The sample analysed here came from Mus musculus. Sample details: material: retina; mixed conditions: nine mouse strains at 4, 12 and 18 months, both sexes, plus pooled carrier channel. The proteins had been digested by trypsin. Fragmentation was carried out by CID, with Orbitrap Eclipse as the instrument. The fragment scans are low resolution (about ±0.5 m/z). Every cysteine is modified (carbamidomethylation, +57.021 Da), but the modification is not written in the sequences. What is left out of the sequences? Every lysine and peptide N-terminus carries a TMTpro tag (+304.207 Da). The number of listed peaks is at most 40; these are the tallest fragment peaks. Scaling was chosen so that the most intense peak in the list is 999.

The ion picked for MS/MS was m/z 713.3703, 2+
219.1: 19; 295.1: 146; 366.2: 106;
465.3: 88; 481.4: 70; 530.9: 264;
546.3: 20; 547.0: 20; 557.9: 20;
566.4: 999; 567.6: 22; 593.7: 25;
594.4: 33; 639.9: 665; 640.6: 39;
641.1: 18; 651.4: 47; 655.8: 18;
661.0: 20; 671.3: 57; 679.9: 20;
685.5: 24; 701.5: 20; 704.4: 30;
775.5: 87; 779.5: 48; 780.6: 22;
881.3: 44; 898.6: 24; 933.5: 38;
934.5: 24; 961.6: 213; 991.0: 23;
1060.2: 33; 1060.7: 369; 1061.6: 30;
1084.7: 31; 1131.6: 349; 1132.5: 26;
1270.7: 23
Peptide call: VENGAWVAFE
Assignment confidence: 99%
Alternative assignments: none found
Modified residues: only the fixed ones; Elemental formula: C60[13C]7H97N13[15N]2O19; Precursor mass error: -0.0 ppm; Backbone bonds with an ion: 5 of 9; Protein: Beta-crystallin A2 (Cryba2, Q9JJV1); Protein positions: 50-59; Specificity: one end was not made by the enzyme
Ions assigned:
ion	m/z
y2	295.1
y3	366.2
y4	465.3
y5	651.4
b5	775.5
y7	779.5
y7+i	780.6
a6	933.5
b6	961.6
b7	1060.7
b7+i	1061.6
b8	1131.6
b8+i	1132.5